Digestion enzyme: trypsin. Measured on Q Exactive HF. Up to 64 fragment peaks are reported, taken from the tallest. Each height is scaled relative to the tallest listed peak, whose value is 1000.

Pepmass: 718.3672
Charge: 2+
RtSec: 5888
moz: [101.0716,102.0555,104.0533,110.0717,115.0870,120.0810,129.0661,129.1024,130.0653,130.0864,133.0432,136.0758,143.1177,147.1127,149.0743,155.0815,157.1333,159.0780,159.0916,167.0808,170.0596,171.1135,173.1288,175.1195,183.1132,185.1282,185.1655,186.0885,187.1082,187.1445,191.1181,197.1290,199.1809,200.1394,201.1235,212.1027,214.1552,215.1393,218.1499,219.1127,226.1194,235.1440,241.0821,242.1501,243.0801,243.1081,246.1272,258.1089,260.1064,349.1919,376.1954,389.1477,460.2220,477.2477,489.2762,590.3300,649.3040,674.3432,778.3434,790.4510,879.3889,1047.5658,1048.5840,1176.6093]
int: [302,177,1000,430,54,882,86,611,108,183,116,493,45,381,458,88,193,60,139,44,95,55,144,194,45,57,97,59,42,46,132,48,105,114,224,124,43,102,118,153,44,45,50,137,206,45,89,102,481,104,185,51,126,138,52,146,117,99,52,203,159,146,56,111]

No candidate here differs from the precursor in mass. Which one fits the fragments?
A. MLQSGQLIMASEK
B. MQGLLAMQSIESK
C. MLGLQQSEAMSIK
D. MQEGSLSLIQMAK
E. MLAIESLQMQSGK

Select D (MQEGSLSLIQMAK). Series b and y, matched ions: 2 for A, 3 for B, 1 for C, 9 for D and 1 for E.

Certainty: almost certain
Annotated peaks: y1 (147.1127), y2 (218.1499), y3 (349.1919), y4 (477.2477), y5 (590.3300), y7 (790.4510), y11 (1176.6093), b2 (260.1064), b3 (389.1477), y1-H2O (129.1024), y1-NH3 (130.0864), y2-H2O (200.1394), y2-NH3 (201.1235), y4-NH3 (460.2220), b2-NH3 (243.0801), Q immonium (101.0716), E immonium (102.0555), M immonium (104.0533)